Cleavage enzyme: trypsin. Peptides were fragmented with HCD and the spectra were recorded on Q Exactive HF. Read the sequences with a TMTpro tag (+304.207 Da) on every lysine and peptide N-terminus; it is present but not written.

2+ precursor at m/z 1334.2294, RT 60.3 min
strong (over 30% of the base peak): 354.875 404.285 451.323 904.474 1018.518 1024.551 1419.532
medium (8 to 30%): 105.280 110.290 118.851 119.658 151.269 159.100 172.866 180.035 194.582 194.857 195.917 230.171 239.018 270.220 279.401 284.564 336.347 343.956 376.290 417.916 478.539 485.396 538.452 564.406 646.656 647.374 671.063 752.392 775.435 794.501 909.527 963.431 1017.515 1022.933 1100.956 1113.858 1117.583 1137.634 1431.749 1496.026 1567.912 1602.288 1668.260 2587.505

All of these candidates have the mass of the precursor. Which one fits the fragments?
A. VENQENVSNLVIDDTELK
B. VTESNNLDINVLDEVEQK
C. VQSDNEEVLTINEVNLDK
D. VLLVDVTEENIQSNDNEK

Answer: A, VENQENVSNLVIDDTELK.

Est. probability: 99%
Annotated peaks: 451.323 y1, 564.406 y2, 794.501 y4, 909.527 y5, 1024.551 y6, 1137.634 y7, 404.285 b1, 647.374 b3, 775.435 b4, 904.474 b5, 1018.518 b6, 1117.583 b7, 1431.749 b10, 376.290 a1